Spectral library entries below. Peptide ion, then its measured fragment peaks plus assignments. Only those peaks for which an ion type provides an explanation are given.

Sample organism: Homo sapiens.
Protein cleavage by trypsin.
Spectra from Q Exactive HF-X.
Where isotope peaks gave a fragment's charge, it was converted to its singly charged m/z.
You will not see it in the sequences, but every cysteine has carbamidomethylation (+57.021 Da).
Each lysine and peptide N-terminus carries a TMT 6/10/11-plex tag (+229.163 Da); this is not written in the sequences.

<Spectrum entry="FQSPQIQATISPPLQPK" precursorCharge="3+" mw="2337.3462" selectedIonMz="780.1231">
<moz>101.071 120.081 230.171 376.276 377.239 505.298 583.378 584.361 592.330 601.387 789.448 811.525 817.442 902.533 908.578 930.529 995.608 1058.584 1129.620 1212.661</moz>
<intensity>8 28 100 39 4 10 5 6 25 5 4 12 41 4 42 14 5 6 5 4</intensity>
<label>"Imm-Q" "Imm-F" "whole tag" "y1" "b1" "b2" "y3-H2O" "y3-NH3" "b3" "y3" "a5" "y5" "b5" "a6" "y6" "b6" "y7" "b7" "b8" "b9-H2O"</label>
</Spectrum>
Est. probability: 99%